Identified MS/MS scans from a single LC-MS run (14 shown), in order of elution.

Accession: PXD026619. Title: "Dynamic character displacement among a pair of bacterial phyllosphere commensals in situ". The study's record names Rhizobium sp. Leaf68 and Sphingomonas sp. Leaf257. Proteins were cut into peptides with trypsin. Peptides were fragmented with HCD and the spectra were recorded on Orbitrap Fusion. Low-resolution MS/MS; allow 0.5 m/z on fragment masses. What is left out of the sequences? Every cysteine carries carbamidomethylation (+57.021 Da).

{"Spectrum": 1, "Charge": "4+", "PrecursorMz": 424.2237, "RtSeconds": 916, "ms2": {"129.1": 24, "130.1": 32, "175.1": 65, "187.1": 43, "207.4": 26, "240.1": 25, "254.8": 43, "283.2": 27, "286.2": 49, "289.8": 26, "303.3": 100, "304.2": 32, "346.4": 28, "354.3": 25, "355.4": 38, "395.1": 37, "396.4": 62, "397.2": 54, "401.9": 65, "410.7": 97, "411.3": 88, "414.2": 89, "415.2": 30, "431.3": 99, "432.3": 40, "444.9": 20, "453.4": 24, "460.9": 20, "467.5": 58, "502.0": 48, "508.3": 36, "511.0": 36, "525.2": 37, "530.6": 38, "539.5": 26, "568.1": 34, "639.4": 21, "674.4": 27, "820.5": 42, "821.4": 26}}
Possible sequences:
- LTHRPSQLSGGEQQR, probability 99%
Formula: C69H116N26O24; Explained intensity: 44%; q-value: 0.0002; Order not shown by the fragments: L1-R4, P5-Q7
Fragment annotation: y1 = 175.1 | a2 = 187.1 | b4^2+ = 254.8 | y2 or b5^2+ = 303.3 | b7^2+ = 410.7 | y3 = 431.3 | y3 iso1 = 432.3 | b8^2+ = 467.5 | b4 = 508.3 | b9^2+ = 511.0 | b10^2+ = 539.5 | b11^2+ = 568.1 | y6 or b6-H2O = 674.4 | b7 = 820.5 | b7 iso1 = 821.4

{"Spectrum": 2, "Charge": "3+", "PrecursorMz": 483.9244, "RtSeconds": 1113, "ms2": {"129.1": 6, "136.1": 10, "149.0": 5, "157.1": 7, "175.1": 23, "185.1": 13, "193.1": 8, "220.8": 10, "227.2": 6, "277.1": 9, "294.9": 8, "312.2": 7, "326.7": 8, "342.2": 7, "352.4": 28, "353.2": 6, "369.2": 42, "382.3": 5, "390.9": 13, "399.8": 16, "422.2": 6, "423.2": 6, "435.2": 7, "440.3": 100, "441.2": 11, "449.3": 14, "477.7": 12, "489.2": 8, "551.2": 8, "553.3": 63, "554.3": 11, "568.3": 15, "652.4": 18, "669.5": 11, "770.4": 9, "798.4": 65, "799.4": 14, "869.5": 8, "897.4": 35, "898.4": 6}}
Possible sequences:
- ANRPETEVIAGHR, probability 99%
Formula: C60H100N22O20; Explained intensity: 77%; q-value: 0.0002; Order not shown by the fragments: A1-R3, P4-E5
Fragment annotation: y1 = 175.1 | y3^2+ = 185.1 | y5^2+ = 277.1 | y8^3+ = 294.9 | y2 = 312.2 | b3 = 342.2 | y3 = 369.2 | y7-H2O^2+ = 382.3 | b7-H2O^2+ or y7^2+ = 390.9 | b7^2+ = 399.8 | y4-NH3 = 423.2 | y4 = 440.3 | y4 iso1 = 441.2 | b8^2+ = 449.3 | y5 = 553.3 | y5 iso1 = 554.3 | b5 = 568.3 | y6 = 652.4 | b6 = 669.5 | b7 = 798.4 | b7 iso1 = 799.4 | b8 = 897.4 | b8 iso1 = 898.4

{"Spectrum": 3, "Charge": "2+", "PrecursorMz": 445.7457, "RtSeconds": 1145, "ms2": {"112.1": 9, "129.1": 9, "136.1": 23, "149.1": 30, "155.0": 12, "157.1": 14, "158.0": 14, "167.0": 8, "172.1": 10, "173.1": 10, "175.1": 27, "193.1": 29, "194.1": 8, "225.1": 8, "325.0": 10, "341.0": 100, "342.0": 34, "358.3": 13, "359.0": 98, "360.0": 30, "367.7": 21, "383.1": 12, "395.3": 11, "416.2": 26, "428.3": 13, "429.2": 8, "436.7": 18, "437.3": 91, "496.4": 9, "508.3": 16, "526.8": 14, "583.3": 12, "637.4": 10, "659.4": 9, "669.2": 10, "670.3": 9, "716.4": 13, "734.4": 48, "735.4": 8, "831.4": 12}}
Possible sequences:
- RPELYGR, probability 99%
Formula: C39H63N13O11; Explained intensity: 40%; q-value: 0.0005; Order not shown by the fragments: none
Fragment annotation: a1 = 129.1 | imm(Y) = 136.1 | y1-H2O = 157.1 | y1 = 175.1 | b6^2+ or y6-H2O^2+ = 359.0 | y6^2+ = 367.7 | b3 = 383.1 | y3 = 395.3 | precursor-H2O^2+ = 436.7 | b4 = 496.4 | y4 = 508.3 | y5 = 637.4 | b5 = 659.4 | b6 = 716.4 | y6 = 734.4 | y6 iso1 = 735.4

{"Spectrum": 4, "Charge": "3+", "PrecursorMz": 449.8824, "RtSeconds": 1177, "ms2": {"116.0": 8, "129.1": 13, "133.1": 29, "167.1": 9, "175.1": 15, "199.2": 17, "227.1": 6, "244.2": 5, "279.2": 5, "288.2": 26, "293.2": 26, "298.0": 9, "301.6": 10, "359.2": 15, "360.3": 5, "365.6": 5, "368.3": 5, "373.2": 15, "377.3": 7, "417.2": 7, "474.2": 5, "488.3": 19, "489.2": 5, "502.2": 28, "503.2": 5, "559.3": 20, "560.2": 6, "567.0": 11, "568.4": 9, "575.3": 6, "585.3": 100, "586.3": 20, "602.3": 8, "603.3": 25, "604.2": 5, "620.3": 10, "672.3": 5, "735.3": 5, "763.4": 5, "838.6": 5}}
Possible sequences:
- RSEETCPAELR, probability 99%
Formula: C53H90N18O21S; Explained intensity: 61%; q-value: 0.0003; Source protein: Fructose-1,6-bisphosphatase class 1 (fbp, A0ABU5LPM6); Residues: 19-29; Order not shown by the fragments: R1-S2
Fragment annotation: a1 = 129.1 | y1 = 175.1 | b2-NH3 = 227.1 | b2 = 244.2 | y2 = 288.2 | y5^2+ or b5-H2O^2+ = 293.2 | b3 or y6^2+ = 373.2 | y3 = 417.2 | a4 = 474.2 | y4 = 488.3 | y4 iso1 = 489.2 | b4 = 502.2 | b4 iso1 = 503.2 | y5 = 585.3 | y5 iso1 = 586.3 | b5 = 603.3 | b5 iso1 = 604.2 | b6 = 763.4

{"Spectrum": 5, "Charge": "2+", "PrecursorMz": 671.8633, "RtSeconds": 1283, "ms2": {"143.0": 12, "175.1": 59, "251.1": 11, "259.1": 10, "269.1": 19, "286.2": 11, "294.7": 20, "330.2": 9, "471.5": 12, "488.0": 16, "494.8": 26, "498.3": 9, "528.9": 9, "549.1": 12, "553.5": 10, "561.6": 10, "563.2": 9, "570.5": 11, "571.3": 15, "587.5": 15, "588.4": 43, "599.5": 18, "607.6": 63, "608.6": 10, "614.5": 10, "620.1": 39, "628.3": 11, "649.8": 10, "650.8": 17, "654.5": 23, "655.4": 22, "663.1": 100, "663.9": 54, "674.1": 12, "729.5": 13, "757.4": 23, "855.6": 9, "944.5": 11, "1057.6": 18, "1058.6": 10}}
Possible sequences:
- ERLSQLQNQAR, probability 99%
Formula: C54H95N21O19; Explained intensity: 39%; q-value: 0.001; Order not shown by the fragments: S4-Q5, L6-Q7, N8-A10
Fragment annotation: y1 = 175.1 | b2-NH3 = 269.1 | b2 = 286.2 | y10^2+ = 607.6 | b5 = 614.5 | precursor-H2O^2+ = 663.1 | y6 = 729.5 | b7 = 855.6 | y8 = 944.5 | y9 = 1057.6 | y9 iso1 = 1058.6

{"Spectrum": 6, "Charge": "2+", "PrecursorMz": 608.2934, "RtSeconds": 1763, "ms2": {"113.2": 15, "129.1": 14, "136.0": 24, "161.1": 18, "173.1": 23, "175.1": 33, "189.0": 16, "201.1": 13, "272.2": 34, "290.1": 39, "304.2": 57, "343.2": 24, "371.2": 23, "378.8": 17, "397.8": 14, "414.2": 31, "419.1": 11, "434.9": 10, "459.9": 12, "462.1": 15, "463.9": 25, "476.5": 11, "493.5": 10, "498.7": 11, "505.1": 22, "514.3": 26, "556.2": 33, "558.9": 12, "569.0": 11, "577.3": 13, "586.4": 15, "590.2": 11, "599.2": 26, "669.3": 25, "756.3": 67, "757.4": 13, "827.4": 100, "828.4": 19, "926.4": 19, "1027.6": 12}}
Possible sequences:
- GMTVASLHDER, probability 99%
Formula: C49H82N16O18S; Explained intensity: 70%; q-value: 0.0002; Source protein: MBL fold metallo-hydrolase (HKX05_19320, A0A7Y7QZQ6); Residues: 8-18; Order not shown by the fragments: G1-M2
Fragment annotation: a2 = 161.1 | y1 = 175.1 | b2 = 189.0 | b3-H2O = 272.2 | b3 = 290.1 | y2 = 304.2 | b4-H2O = 371.2 | y6^2+ = 378.8 | y7^2+ = 414.2 | y3 = 419.1 | y8^2+ = 463.9 | y9^2+ = 514.3 | y4 = 556.2 | precursor-H2O^2+ = 599.2 | y5 = 669.3 | y6 = 756.3 | y6 iso1 = 757.4 | y7 = 827.4 | y7 iso1 = 828.4 | y8 = 926.4 | y9 = 1027.6

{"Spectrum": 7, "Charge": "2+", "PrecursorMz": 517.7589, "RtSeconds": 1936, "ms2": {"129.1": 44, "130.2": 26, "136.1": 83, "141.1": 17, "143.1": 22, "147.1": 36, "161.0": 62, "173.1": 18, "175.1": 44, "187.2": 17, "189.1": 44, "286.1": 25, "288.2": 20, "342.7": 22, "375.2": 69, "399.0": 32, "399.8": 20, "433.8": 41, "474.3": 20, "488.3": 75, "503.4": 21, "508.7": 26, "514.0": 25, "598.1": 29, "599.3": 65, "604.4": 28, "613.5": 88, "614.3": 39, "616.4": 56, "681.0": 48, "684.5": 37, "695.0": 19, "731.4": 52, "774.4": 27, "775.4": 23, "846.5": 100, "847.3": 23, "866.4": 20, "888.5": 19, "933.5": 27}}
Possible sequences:
- TSDDQLSLR, probability 99%
Formula: C41H71N13O18; Explained intensity: 41%; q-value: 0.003; Source protein: Large ribosomal subunit protein bL28 (rpmB, A0ABU5LUM2); Residues: 72-80; Order not shown by the fragments: none
Fragment annotation: a2 = 161.0 | y1 = 175.1 | b2 = 189.1 | b3-H2O = 286.1 | y2 = 288.2 | y3 = 375.2 | y4 = 488.3 | precursor-H2O^2+ = 508.7 | y5 = 616.4 | y6 = 731.4 | y7 = 846.5 | y7 iso1 = 847.3 | y8 = 933.5

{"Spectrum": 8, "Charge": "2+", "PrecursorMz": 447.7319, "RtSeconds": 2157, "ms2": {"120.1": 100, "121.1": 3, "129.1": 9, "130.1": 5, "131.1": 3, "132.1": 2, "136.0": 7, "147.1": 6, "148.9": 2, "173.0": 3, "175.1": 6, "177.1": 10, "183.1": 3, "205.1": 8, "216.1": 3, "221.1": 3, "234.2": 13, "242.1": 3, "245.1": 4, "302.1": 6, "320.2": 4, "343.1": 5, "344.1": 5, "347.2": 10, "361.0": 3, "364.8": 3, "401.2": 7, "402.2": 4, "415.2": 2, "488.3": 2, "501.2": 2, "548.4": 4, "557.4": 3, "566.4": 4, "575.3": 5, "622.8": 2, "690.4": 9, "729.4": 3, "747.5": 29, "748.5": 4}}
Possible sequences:
- FGDEVLSK, probability 99%
Formula: C40H63N9O14; Explained intensity: 37%; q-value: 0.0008; Source protein: 30S ribosomal protein S7 (rpsG, A0ABU5LVV9); Residues: 18-25; Order not shown by the fragments: E4-V5
Fragment annotation: y1-H2O = 129.1 | y1 = 147.1 | a2 = 177.1 | b2 = 205.1 | y2-H2O = 216.1 | y2 = 234.2 | b3-H2O = 302.1 | b3 = 320.2 | y3 = 347.2 | y5-H2O = 557.4 | y5 = 575.3 | y6 = 690.4 | y7-H2O = 729.4 | y7 = 747.5

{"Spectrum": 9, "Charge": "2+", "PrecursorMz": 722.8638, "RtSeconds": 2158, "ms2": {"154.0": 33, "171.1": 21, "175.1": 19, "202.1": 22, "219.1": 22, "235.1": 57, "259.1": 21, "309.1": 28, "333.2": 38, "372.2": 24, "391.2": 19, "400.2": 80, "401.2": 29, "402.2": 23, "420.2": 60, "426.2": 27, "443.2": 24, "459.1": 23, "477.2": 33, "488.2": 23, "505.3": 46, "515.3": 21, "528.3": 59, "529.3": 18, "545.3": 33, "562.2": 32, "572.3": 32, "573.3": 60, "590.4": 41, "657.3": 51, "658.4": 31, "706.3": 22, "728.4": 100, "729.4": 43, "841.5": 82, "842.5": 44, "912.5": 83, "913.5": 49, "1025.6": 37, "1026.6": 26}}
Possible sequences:
- SM[Oxidation]GQLALAEQPQR, probability 99%
Formula: C59H101N19O21S; Explained intensity: 59%; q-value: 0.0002; Source protein: PQQ-binding-like beta-propeller repeat protein (N4G62_01405, A0ABU5LL77); Residues: 78-90; Order not shown by the fragments: S1-M2, G3-Q4, P11-Q12
Fragment annotation: y1 = 175.1 | b2 = 235.1 | y3 = 400.2 | y3 iso1 = 401.2 | b4 = 420.2 | a5 = 505.3 | b5-H2O = 515.3 | y4 = 528.3 | y4 iso1 = 529.3 | y5 = 657.3 | y6 = 728.4 | y6 iso1 = 729.4 | y7 = 841.5 | y7 iso1 = 842.5 | y8 = 912.5 | y8 iso1 = 913.5 | y9 = 1025.6 | y9 iso1 = 1026.6

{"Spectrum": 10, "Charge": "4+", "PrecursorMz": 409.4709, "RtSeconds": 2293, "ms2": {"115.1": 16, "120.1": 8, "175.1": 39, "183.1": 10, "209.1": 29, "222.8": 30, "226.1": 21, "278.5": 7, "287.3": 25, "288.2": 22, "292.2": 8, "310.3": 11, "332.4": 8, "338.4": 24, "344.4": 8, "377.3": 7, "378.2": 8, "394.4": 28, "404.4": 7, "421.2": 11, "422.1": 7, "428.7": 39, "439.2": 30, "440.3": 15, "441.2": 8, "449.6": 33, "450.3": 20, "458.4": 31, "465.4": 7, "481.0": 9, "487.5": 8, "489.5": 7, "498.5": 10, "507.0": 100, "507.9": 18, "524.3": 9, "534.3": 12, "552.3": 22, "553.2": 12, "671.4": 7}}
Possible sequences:
- AHTELAPQVDELRR, probability 99%
Formula: C69H115N23O23; Explained intensity: 58%; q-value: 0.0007; Source protein: histidine kinase (N4G62_04060, A0ABU5LNB4); Residues: 92-105; Order not shown by the fragments: A1-H2, V9-D10, L12-R13
Fragment annotation: y1 = 175.1 | b2 = 209.1 | y3^2+ = 222.8 | y4^2+ = 287.3 | b3-H2O = 292.2 | b3 = 310.3 | y8^3+ = 338.4 | y6^2+ = 394.4 | b4-H2O = 421.2 | b4 = 439.2 | y7^2+ = 458.4 | b9-H2O^2+ = 465.4 | y8^2+ = 507.0 | a5 = 524.3 | b5-H2O = 534.3 | b5 = 552.3 | y5-NH3 = 671.4

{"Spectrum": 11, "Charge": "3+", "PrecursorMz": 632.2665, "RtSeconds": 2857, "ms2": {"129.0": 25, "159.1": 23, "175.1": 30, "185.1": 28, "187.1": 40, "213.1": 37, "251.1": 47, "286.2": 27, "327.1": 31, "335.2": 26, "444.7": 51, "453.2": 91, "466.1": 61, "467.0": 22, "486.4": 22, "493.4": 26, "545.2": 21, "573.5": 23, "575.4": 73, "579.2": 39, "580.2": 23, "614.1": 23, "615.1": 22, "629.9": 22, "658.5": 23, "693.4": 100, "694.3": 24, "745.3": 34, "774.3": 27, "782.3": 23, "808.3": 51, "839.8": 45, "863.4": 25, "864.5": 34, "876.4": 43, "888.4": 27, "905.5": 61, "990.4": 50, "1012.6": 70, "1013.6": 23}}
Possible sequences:
- TDDGREAMNPDNLMCR, probability 99%
Formula: C72H119N25O29S3; Explained intensity: 50%; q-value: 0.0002; Source protein: Delta-aminolevulinic acid dehydratase (hemB, A0ABU5LP77); Residues: 90-105; Order not shown by the fragments: T1-D2, G4-R5, E6-A7
Fragment annotation: y1 = 175.1 | y2 = 335.2 | y7^2+ = 453.2 | y3 = 466.1 | y3 iso1 = 467.0 | b5 = 545.2 | y4 = 579.2 | y5 = 693.4 | y5 iso1 = 694.3 | b7 = 745.3 | y13^2+ = 782.3 | y6 = 808.3 | y14^2+ = 839.8 | b8 = 876.4 | y7-NH3 or y15-H2O^2+ = 888.4 | y7 = 905.5 | b9 = 990.4

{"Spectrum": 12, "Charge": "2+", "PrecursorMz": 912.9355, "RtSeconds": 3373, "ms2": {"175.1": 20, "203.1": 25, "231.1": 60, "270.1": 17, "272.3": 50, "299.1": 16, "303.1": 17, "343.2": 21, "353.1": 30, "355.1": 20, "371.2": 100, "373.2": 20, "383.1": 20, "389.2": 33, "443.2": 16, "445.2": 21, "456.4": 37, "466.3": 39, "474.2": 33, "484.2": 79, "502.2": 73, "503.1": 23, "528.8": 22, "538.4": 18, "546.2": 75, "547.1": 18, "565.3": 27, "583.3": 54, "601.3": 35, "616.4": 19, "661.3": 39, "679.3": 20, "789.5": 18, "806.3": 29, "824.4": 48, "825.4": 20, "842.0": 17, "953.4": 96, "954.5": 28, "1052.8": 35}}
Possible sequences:
- TETGLVGDVEYDTAAQR, probability 99%
Formula: C76H121N21O31; Explained intensity: 67%; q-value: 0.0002; Source protein: Bifunctional protein FolD (folD, A0A147I6B4); Residues: 236-252; Order not shown by the fragments: T1-E2, T3-G4, G7-V9
Fragment annotation: y1 = 175.1 | a2 = 203.1 | b2 = 231.1 | y2 = 303.1 | b4-H2O = 371.2 | b4 = 389.2 | y4 = 445.2 | a5 = 474.2 | b5-H2O = 484.2 | b5 = 502.2 | b5 iso1 = 503.1 | y5 = 546.2 | y5 iso1 = 547.1 | b6-H2O = 583.3 | b6 = 601.3 | y6 = 661.3 | y7-H2O = 806.3 | y7 = 824.4 | y7 iso1 = 825.4 | y8 = 953.4 | y8 iso1 = 954.5

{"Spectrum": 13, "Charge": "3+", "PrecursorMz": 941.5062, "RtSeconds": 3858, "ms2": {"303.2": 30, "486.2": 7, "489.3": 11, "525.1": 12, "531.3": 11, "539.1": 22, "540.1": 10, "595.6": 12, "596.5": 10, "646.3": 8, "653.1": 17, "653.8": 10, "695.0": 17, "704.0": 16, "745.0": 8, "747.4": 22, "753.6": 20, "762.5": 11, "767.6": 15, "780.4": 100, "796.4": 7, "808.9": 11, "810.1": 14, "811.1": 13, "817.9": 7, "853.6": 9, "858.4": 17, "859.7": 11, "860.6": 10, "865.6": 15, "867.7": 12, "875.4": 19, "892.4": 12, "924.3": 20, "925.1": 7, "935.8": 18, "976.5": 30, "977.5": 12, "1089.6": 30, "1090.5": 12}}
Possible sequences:
- LDPNVRKPTAIVNDTVLTQTDIDQR, probability 99%
Formula: C120H204N36O42; Explained intensity: 45%; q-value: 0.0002; Order not shown by the fragments: L1-V12, N13-D14, I22-D23, Q24-R25
Fragment annotation: y2 = 303.2 | y4 = 531.3 | y5 = 646.3 | b12^2+ = 653.1 | y6 = 747.4 | b14^2+ = 767.6 | b15^2+ = 817.9 | y7-NH3 or b16-H2O^2+ = 858.4 | b16^2+ = 867.7 | y7 = 875.4 | y16-H2O^2+ or a8 = 892.4 | b17^2+ = 924.3 | precursor-H2O^3+ = 935.8 | y8 = 976.5 | y8 iso1 = 977.5 | y9 = 1089.6 | y9 iso1 = 1090.5

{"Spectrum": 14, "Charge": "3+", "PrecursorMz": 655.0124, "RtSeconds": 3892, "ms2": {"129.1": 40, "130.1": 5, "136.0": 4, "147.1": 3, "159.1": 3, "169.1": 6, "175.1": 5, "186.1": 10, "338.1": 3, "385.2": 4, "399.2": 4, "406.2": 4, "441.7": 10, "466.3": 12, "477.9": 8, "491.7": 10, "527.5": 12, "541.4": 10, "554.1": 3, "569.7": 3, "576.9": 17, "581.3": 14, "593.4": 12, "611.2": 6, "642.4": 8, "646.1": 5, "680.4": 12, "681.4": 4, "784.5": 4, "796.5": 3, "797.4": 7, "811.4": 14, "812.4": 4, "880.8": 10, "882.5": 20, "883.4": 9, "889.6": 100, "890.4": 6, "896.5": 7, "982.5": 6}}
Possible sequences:
- GKPLRDEWVAMVDKYR, probability 99%
Formula: C88H139N25O24S; Explained intensity: 71%; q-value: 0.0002; Source protein: Transketolase (tkt, A0ABU5LTT5); Residues: 332-347; Order not shown by the fragments: G1-K2, P3-L4, R5-E7
Fragment annotation: imm(Y) = 136.0 | imm(W) = 159.1 | b2-NH3 = 169.1 | y1 = 175.1 | b2 = 186.1 | y2 = 338.1 | y6^2+ = 406.2 | y7^2+ = 441.7 | y3 = 466.3 | b8^2+ or y8^2+ = 491.7 | b9^2+ = 541.4 | b10^2+ = 576.9 | y4 = 581.3 | y14^3+ = 593.4 | b11^2+ = 642.4 | y5 = 680.4 | y5 iso1 = 681.4 | y12^2+ = 784.5 | b7 = 796.5 | y6 = 811.4 | y6 iso1 = 812.4 | y7 = 882.5 | y7 iso1 = 883.4 | y14^2+ = 889.6 | b8 = 982.5